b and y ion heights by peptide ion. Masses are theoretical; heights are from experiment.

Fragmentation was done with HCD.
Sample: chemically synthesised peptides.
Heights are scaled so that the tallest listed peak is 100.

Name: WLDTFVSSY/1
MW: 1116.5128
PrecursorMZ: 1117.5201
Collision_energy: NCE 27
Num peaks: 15
182.08 2 y1
269.11 5 y2
300.17 14 b2
356.15 10 y3
415.20 43 b3
455.21 7 y4
516.25 32 b4
602.28 15 y5
663.31 79 b5
703.33 7 y6
762.38 100 b6
818.36 5 y7
849.41 24 b7
931.44 1 y8
936.45 15 b8

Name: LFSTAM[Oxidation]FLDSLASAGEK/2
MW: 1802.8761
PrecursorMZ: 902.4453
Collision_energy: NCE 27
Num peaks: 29
147.11 10 y1
261.16 57 b2
276.16 6 y2
333.18 31 y3
348.19 19 b3
404.21 25 y4
449.24 3 b4
491.25 52 y5
520.28 11 b5
562.28 44 y6
642.81 10 y12++
667.31 13 b6
675.37 18 y7
678.33 11 y13++
728.85 8 y14++
762.40 49 y8
772.37 22 y15++
814.38 12 b7
845.90 12 y16++
877.43 100 y9
927.46 5 b8
990.51 85 y10
1042.49 7 b9
1137.58 97 y11
1284.61 66 y12
1313.64 3 b12
1355.65 36 y13
1456.70 18 y14
1543.73 33 y15

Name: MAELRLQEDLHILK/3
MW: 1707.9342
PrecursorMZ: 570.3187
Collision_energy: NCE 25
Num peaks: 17
147.11 3 y1
203.08 18 b2
260.20 3 y2
312.22 2 y5++
332.13 3 b3
373.28 2 y3
421.73 2 b7++
510.34 1 y4
543.77 1 b9++
623.42 3 y5
632.87 3 y10++
668.84 5 b11++
689.41 20 y11++
753.94 88 y12++
781.92 4 b13++
789.45 100 y13++
867.49 3 y7

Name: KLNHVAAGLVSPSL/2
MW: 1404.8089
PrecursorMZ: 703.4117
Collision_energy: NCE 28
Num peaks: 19
219.13 11 y2
316.19 100 y3
396.23 2 b8++
403.22 37 y4
452.77 8 b9++
493.29 3 b4
502.31 7 b10++
545.82 13 b11++
592.36 10 b5
594.35 6 b12++
637.86 5 b13++
663.39 6 b6
672.39 1 y7
734.43 7 b7
791.45 5 b8
814.47 1 y9
904.54 16 b9
1003.60 35 b10
1090.64 47 b11

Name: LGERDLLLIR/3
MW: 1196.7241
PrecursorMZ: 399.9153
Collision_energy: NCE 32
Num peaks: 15
171.11 1 b2
175.12 21 y1
286.15 3 b5++
288.20 13 y2
401.29 30 y3
449.80 7 y7++
514.32 5 y8++
514.37 9 y4
542.83 100 y9++
571.28 17 b5
627.46 6 y5
684.37 16 b6
742.48 5 y6
797.45 11 b7
910.54 3 b8

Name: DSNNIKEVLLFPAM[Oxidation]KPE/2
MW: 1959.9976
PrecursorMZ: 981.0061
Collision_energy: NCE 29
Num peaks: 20
148.06 8 y1
245.11 58 y2
373.21 37 y3
431.15 53 b4
520.24 13 y4
544.24 47 b5
672.33 8 b6
688.33 100 y6
801.37 29 b7
835.40 47 y7
900.44 32 b8
923.49 16 y16++
948.49 32 y8
1013.53 32 b9
1061.57 21 y9
1126.61 45 b10
1160.64 16 y10
1273.68 45 b11
1289.68 13 y11
1417.78 11 y12

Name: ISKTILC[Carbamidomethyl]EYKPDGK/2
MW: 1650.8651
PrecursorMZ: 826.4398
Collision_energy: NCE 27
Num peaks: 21
147.11 12 y1
204.13 31 y2
329.22 18 b3
416.21 100 y4
430.27 42 b4
543.35 31 b5
544.31 25 y5
656.43 25 b6
707.37 12 y6
724.88 22 b12++
726.38 56 y12++
753.39 14 b13++
769.90 55 y13++
836.41 13 y7
996.45 64 y8
1108.57 24 b9
1109.53 79 y9
1222.61 43 y10
1236.67 44 b10
1323.66 46 y11
1448.75 25 b12

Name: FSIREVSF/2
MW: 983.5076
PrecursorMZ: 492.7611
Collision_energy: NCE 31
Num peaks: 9
166.09 100 y1
235.11 19 b2
253.12 59 y2
633.34 49 b5
637.33 32 y5
732.40 60 b6
750.41 55 y6
819.44 58 b7
837.45 80 y7

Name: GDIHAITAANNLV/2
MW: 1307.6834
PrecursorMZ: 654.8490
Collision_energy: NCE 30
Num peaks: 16
118.09 7 y1
231.17 25 y2
345.21 4 y3
390.21 5 b8++
423.20 18 b4
425.72 14 b9++
482.75 22 b10++
494.24 43 b5
539.77 100 b11++
596.31 53 b12++
607.32 54 b6
708.37 28 b7
779.40 48 b8
850.44 63 b9
964.48 57 b10
1078.53 88 b11

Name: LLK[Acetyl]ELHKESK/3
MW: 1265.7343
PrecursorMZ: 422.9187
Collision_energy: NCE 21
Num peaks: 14
227.18 9 b2
234.14 6 y2
314.67 1 y5++
371.22 4 y6++
388.74 1 b6++
397.28 2 b3
435.74 3 y7++
491.28 3 y4
517.31 5 b8++
520.79 100 y8++
526.32 2 b4
577.33 53 y9++
628.34 1 y5
741.43 1 y6